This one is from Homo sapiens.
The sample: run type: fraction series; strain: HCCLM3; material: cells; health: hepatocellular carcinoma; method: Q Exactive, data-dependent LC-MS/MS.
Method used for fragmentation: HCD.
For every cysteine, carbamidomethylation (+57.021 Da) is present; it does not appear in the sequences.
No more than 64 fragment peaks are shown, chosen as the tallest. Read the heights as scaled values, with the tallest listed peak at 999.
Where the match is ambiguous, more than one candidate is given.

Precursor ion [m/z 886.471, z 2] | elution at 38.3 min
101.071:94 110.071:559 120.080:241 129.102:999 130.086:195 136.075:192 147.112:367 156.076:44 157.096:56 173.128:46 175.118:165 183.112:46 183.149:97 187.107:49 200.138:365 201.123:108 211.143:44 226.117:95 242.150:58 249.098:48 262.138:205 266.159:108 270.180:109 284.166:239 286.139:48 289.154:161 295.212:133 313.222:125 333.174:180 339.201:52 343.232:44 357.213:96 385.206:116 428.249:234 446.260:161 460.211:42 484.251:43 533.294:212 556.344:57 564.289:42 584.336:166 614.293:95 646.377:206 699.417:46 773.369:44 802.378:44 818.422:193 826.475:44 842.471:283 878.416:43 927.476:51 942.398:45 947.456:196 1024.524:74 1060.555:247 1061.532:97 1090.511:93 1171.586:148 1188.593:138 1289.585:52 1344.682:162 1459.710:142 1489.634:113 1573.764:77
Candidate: AKLDGVQLEGDLSLADK - very high, 99%
Formula: C76H130N20O28
Cleavages seen: 13 of 16
Protein: Protein AHNAK2 (AHNAK2, Q8IVF2)
Residues: 4108-4124
Species: Homo sapiens
Peaks accounted for: 129.10 [y1-18], 147.11 [y1], 200.14 [b2], 1060.56 [y10], 428.25 [b4], 533.29 [y5], 646.38 [y6], 262.14 [y2], 947.46 [y9], 130.09 [y1-17], 818.42 [y8], 333.17 [y3], 584.34 [b6], 1344.68 [y13], 446.26 [y4], 1171.59 [y11-17], 1459.71 [y14], 1188.59 [y11], 295.21 [b3-18], 313.22 [b3], 385.21 [int(LDGV)], 201.12 [int(LS)], 357.21 [int(KLD)], 101.07 [imm. Q], 242.15 [int(QL)], 556.34 [a6], 157.10 [int(GV)], 286.14 [int(LDG)], 183.11 [b2-17], 173.13 [int(LS-28)]